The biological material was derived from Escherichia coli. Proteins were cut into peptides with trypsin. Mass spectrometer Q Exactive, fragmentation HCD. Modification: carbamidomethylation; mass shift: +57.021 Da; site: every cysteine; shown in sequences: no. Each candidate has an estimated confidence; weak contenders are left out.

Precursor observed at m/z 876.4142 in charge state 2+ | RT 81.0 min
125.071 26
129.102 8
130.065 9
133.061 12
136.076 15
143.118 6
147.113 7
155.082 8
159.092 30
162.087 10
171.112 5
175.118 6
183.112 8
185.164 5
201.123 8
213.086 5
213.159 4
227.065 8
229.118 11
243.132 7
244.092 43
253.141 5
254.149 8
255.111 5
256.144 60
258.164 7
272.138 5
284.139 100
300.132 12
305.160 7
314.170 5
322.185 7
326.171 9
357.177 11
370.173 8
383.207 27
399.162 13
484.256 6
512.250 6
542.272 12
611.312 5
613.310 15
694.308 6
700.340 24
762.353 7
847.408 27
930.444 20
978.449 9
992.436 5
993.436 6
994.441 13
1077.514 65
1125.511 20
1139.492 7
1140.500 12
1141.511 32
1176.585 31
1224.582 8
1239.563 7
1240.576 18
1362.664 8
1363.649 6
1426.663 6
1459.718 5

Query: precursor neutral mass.
Result 1750.814 Da; calc: (m/z − 1.00728) × 2.

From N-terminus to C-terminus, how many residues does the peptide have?
Number of residues: 14.

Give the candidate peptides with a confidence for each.
LDPWVFM[Oxidation]FSAGYRF
Match confidence: 99%

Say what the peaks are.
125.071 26 ?
129.102 8 ?
130.065 9 ?
133.061 12 ?
136.076 15 imm Y
143.118 6 ?
147.113 7 ?
155.082 8 ?
159.092 30 imm W
162.087 10 ?
171.112 5 ?
175.118 6 ?
183.112 8 ?
185.164 5 ?
201.123 8 a2
213.086 5 ?
213.159 4 ?
227.065 8 ?
229.118 11 b2
243.132 7 ?
244.092 43 ?
253.141 5 ?
254.149 8 ?
255.111 5 ?
256.144 60 ?
258.164 7 ?
272.138 5 ?
284.139 100 ?
300.132 12 ?
305.160 7 y2-NH3
314.170 5 ?
322.185 7 y2
326.171 9 b3
357.177 11 ?
370.173 8 ?
383.207 27 internal-PWV
399.162 13 ?
484.256 6 a4
512.250 6 b4
542.272 12 y4
611.312 5 b5
613.310 15 y5
694.308 6 ?
700.340 24 y6
762.353 7 y12²⁺
847.408 27 y7
930.444 20 y8-CH4SO
978.449 9 ?
992.436 5 ?
993.436 6 ?
994.441 13 y8
1077.514 65 y9-CH4SO
1125.511 20 ?
1139.492 7 ?
1140.500 12 ?
1141.511 32 y9
1176.585 31 y10-CH4SO
1224.582 8 ?
1239.563 7 ?
1240.576 18 y10
1362.664 8 y11-CH4SO
1363.649 6 ?
1426.663 6 y11
1459.718 5 y12-CH4SO

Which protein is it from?
Outer membrane protein W (ompW, P0A915), residues 199 to 212.